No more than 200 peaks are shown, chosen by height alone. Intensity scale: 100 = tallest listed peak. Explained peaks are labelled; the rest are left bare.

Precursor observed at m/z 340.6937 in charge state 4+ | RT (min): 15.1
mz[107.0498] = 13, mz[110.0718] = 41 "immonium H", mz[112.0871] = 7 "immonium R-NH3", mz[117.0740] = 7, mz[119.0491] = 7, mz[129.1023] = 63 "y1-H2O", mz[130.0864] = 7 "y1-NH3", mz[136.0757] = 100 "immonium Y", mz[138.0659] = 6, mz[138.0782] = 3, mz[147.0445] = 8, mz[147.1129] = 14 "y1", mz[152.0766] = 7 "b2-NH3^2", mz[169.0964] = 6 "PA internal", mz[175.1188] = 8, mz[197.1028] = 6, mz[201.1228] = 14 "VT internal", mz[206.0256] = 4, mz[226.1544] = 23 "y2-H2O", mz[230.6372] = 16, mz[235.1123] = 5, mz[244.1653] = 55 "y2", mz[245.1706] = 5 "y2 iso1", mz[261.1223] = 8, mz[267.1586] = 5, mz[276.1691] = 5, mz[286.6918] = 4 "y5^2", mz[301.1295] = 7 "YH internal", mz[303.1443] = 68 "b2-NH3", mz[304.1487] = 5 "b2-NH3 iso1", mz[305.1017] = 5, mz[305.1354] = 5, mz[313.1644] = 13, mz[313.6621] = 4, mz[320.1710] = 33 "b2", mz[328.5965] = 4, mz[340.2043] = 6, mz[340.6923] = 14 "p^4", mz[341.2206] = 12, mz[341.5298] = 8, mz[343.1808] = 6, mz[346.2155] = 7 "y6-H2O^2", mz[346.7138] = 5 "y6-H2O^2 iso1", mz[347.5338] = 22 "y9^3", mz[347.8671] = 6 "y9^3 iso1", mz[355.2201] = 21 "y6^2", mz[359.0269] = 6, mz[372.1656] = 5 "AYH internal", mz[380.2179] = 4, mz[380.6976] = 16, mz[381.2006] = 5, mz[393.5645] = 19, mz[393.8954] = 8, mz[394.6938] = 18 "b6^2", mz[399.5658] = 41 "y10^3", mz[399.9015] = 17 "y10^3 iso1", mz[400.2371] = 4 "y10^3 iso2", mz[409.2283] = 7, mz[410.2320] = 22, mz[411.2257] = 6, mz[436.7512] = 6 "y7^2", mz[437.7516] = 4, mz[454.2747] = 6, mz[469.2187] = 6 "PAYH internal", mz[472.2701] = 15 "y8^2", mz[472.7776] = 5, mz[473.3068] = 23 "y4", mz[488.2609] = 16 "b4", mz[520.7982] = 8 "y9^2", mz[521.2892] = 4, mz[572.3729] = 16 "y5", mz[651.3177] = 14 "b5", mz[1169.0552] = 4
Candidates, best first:
#1 YRPAYHVTKPK | firm, 99%
Chemical formula: C64H98N18O15
Calculated monoisotopic mass: 1358.7459 Da
Precursor mass error: -0.2 ppm
Share of listed intensity explained: 72%
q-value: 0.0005
Protein match: Myofilin (PSYICH_LOCUS15409, A0A9P0D7X3)
Protein positions: 111-121
Species: Psylliodes chrysocephalus

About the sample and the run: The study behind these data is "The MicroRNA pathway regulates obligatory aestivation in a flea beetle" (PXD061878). Sample source (organism): Psylliodes chrysocephalus. Recorded for this sample: material: whole body, adult females (pool of 4). The enzyme used for digestion was trypsin. Spectra were acquired by HCD fragmentation; the instrument was Q Exactive.